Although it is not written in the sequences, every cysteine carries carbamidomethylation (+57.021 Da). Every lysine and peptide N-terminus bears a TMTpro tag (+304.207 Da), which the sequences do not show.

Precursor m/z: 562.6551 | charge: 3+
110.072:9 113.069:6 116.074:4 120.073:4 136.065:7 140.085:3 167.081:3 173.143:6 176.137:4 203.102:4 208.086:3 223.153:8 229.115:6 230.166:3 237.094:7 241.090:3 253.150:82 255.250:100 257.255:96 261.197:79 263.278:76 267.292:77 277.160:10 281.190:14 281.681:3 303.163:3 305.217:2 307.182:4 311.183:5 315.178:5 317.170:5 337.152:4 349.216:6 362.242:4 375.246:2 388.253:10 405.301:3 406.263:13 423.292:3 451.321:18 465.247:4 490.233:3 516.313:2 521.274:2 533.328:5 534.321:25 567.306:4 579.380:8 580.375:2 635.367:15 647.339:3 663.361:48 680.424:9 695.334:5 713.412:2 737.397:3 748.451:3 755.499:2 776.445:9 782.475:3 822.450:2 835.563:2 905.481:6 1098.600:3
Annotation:
ion	m/z
y2-NH3^2+	281.681
b1	406.263
y1	451.321
b2-H2O	516.313
b2	534.321
y2	579.380
a3	635.367
b3	663.361
y3	680.424
a4	748.451
b4	776.445
b5	905.481
Peptide call: TQELETTQK, 99%
PTMs: only the fixed ones
Elemental formula: C60[13C]14H126N14[15N]4O25
Error: -3.4 ppm
Explained intensity: 18%
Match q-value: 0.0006
Protein match: Kinesin-like protein KIF11 (LOC113839111, A0A9J7HDL4)
Location: 458-466
Taxon: Cricetulus griseus
Observed mass: 1684.943 Da
Residues the ladder does not order: none

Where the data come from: The sample derives from Cricetulus griseus. Sample conditions: run type: fraction series; strain: CHO-K1 GS; material: cells; extract: tryptic peptides, high pH reversed-phase fraction; fraction: fraction 2. The protease here was trypsin. Analysis was carried out on timsTOF Pro.